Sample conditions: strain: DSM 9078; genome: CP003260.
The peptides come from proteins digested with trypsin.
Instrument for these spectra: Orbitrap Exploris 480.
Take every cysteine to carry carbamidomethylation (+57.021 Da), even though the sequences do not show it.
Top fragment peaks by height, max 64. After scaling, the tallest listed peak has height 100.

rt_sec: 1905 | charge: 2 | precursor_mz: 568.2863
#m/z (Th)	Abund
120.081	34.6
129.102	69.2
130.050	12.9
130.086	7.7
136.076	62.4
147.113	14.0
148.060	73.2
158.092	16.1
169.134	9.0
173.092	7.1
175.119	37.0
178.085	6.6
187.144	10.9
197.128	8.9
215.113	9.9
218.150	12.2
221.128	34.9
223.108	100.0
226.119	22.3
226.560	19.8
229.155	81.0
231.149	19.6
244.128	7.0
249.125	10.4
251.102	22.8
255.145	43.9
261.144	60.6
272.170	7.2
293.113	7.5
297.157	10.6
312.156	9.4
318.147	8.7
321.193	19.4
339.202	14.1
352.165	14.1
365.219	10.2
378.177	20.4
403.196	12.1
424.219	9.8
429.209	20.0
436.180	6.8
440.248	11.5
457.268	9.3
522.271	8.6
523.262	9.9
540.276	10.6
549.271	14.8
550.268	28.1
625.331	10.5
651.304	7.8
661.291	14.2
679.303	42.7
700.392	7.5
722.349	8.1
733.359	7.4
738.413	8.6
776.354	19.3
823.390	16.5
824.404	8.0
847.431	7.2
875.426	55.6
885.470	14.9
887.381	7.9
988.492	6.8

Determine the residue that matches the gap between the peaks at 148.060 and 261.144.
Taking the difference yields 113.084, in agreement with leucine or isoleucine (L/I), residue mass 113.084.

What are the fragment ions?
148.060 y1; 261.144 y2; 457.268 y4; 700.392 y6; 885.470 y8; 251.102 b2; 436.180 b4; 679.303 b6; 776.354 b7; 875.426 b8; 988.492 b9; 130.050 y1-H2O; 661.291 b6-H2O; 429.209 b8-H2O++; 223.108 a2; 651.304 a6; 847.431 a8; 169.134 PV-CO internal; 197.128 PV internal; 244.128 KD internal; 312.156 DPV internal; 440.248 KDPV internal; 136.076 imm. Y

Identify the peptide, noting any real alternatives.
SYGQKDPVLE
Reliability: 0.99

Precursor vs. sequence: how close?
Calculated m/z: 568.2851; error: +2.1 ppm.